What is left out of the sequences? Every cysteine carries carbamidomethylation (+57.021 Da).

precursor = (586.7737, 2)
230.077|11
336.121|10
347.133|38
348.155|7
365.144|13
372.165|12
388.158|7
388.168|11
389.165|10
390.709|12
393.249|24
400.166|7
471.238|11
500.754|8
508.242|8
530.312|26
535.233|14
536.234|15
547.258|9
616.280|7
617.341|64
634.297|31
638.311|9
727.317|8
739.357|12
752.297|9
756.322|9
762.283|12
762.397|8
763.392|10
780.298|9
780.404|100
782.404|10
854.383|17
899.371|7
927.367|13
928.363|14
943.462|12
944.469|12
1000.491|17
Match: GDGYYSHFVK (0.99)
Precursor mass error: +2.6 ppm; Backbone bonds with an ion: 7 of 9; Precursor neutral mass: 1171.533 Da; Order taken from the database: G1-D2, V9-K10
Fragment assignments:
780.404,y(6)
617.341,y(5)
530.312,y(4)
393.249,y(3)
1000.491,y(8)
928.363,b(8) 13C
535.233,int YSHF
927.367,b(8)
762.283,b(7)-H2O
943.462,y(7)
944.469,y(7) 13C
372.165,int SHF
390.709,y(6)^2+
471.238,int SHFV
230.077,b(3)
763.392,y(6)-NH3
336.121,int DGY
780.298,b(7)
752.297,a(7)
762.397,y(6)-H2O
500.754,y(8)^2+
899.371,a(8)

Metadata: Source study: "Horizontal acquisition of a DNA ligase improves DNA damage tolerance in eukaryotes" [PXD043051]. In terms of species, the sample is from Adineta vaga. Conditions of this sample: material: whole animal soluble protein extract. Cleaved with trypsin. Instrument = timsTOF Pro.